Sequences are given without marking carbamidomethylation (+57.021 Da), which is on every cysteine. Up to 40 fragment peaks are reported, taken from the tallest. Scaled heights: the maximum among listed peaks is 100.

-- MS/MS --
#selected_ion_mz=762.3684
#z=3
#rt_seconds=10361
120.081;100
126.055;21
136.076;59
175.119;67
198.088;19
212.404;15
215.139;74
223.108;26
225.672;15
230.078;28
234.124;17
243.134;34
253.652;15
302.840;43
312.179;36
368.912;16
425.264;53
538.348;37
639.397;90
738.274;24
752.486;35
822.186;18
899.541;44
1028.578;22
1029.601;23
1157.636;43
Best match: LEQSYDNFMEEFLTILHR
Assignment confidence: confident, 99%
Theoretical neutral mass: 2284.0834 Da | Cleavages seen: 9 of 17 | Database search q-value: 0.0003 | Organism: Proteus mirabilis | Residues the ladder does not order: L1-E2, Q3-M9
Peak annotations:
F immonium 120.081
y5+ 639.397
a2+ 215.139
y1+ 175.119
Y immonium 136.076
y3+ 425.264
y7+ 899.541
y9+ 1157.636
y4+ 538.348
y2+ 312.179
y6+ 752.486
b2+ 243.134
int(DN) 230.078

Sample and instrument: The study covers Candida albicans and Proteus mirabilis HI4320. Sample details: strain: HI4320; medium: KBM cell culture medium; treatment: none (unconditioned medium); time: 5 h. Proteolysis was carried out with trypsin. For these measurements the instrument was Q Exactive HF.